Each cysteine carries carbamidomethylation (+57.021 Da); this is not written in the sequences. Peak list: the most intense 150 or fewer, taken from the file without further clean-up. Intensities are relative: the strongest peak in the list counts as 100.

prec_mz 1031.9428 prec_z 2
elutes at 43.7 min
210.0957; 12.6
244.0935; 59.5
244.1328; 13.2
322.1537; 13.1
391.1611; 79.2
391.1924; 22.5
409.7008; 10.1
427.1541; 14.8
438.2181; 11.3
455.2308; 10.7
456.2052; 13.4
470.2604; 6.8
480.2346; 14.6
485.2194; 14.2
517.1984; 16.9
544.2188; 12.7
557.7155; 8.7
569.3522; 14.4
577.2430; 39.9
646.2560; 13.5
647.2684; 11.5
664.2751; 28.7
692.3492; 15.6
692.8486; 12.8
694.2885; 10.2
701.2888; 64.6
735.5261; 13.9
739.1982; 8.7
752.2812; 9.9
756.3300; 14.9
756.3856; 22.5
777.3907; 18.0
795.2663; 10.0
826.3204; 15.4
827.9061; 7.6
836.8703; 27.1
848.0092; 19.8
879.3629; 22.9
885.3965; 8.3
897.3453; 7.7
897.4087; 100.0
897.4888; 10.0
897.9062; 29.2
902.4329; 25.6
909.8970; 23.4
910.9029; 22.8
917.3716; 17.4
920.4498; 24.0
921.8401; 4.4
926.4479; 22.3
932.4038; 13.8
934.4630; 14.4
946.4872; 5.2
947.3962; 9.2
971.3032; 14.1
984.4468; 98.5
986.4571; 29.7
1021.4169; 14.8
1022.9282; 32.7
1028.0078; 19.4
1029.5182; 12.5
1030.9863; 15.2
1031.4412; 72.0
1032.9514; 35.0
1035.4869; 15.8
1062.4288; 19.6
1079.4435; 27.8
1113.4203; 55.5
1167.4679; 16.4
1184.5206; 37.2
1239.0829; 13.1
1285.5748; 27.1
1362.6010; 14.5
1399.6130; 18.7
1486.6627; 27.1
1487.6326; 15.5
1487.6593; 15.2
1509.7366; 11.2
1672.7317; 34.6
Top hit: DQFWSNTAESPVSEYM[Oxidation]R (prob. 99%)
Elemental formula: C89H127N23O32S; Monoisotopic mass: 2061.8738 Da; Intensity explained: 48%; Cleavages seen: 11 of 16; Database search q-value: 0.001; Neutral mass: 2061.871 Da; Order not fixed by the main ion series: D1-Q2, A8-E9, P11-V12, S13-E14, M16-R17
Explained peaks: b2 244.0935; y2 322.1537; b3 391.1611; y3 485.2194; b4 577.2430; b5-H2O 646.2560; b5 664.2751; y5 701.2888; y14++ 836.8703; b7 879.3629; y7 897.4087; y8-CH4SO 920.4498; b8-H2O 932.4038; y8 984.4468; precursor-H2O++ 1022.9282; b9-NH3 1062.4288; b9 1079.4435; y10 1184.5206; y11 1285.5748; b12 1362.6010; y12 1399.6130; y13 1486.6627; y13 iso1 1487.6593; y14 1672.7317

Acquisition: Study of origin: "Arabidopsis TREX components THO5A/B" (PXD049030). Organism: Arabidopsis thaliana. Affinity purification combined with mass spectrometry of GS-tagged components of the Arabidopsis THO/TREX complex in cultured cells, to identify complex subunits. The study shows that THO5A and THO5B co-purify with the THO core complex and examines their role in mRNA export. Proteins were subjected to digestion with trypsin. Instrument for these spectra: maXis.